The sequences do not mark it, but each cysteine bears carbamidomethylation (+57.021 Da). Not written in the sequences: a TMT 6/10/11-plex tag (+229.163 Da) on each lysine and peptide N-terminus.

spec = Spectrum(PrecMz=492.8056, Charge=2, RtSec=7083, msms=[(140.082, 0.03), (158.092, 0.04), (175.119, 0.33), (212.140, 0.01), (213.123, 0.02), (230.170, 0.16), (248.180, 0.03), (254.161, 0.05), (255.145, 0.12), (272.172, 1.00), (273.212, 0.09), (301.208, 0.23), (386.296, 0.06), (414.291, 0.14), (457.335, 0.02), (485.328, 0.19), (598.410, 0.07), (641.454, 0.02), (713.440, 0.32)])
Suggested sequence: AIALDPR (99%)
Modified residues: only the fixed ones | Bonds covered: 6 of 6 | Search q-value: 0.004 | Order not shown by the fragments: none
Ions assigned:
272.172	y2
175.119	y1
713.440	b5
301.208	b1
485.328	b3
230.170	whole tag
414.291	b2
255.145	y2-NH3
273.212	a1
598.410	b4
386.296	a2
254.161	y2-H2O
158.092	y1-NH3
457.335	a3

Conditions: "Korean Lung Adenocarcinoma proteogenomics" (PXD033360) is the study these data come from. Sample from Homo sapiens. Sample conditions: material: lung tissue; clinical group: never-smoker lung adenocarcinoma without EGFR or ALK alteration; extract: tryptic peptides, high-pH reversed-phase fraction, global proteome; fraction: 21. Cleaved with trypsin. Recorded with HCD fragmentation (instrument: Q Exactive).